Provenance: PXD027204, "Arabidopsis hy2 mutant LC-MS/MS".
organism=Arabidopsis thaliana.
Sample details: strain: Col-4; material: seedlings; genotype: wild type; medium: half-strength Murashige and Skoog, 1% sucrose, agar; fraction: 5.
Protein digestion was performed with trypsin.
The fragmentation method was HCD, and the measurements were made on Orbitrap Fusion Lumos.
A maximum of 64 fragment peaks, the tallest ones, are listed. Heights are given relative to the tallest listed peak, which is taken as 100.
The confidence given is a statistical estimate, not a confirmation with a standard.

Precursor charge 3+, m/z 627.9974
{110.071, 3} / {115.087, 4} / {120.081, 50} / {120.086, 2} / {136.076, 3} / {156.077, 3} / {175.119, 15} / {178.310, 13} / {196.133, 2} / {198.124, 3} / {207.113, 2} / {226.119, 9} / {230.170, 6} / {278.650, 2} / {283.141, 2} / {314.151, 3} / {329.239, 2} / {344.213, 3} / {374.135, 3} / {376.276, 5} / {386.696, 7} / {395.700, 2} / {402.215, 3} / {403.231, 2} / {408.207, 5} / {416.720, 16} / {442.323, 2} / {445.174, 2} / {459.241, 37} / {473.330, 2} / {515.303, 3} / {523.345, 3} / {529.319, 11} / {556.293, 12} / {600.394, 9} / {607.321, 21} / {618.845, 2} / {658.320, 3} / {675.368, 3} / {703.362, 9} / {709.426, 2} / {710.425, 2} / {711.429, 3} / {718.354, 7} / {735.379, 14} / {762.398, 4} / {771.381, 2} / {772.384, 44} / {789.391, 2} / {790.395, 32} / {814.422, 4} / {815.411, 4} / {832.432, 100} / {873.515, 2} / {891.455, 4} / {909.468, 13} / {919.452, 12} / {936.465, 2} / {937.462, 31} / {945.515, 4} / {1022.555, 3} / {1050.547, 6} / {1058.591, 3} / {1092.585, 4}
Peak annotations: immonium F 120.081, y1 175.119, PQ-CO internal 198.124, PQ internal 226.119, tag ion 230.170, PQG internal 283.141, b1 344.213, y3 403.231, y7-NH3(2+) 408.207, y7(2+) 416.720, b2 459.241, b3 556.293, y5 607.321, PQGFLD internal 658.320, a4 675.368, b4 703.362, y6-NH3 718.354, y6 735.379, a5 762.398, b5-H2O 772.384, b5 790.395, y7-H2O 814.422, y7-NH3 815.411, y7 832.432, a6 909.468, b6-H2O 919.452, b6 937.462, y8 945.515, a7 1022.555, b7 1050.547, y9 1092.585
Leading candidate: [TMT6plex]-NDPFSFLPQGFLDR
Reliability: near certain, 99%
Modified residues: a TMT 6/10/11-plex tag on the N-terminus; Error: +4.2 ppm; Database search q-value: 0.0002; Neutral mass: 1880.970 Da; Order taken from the database: G10-F11, L12-D13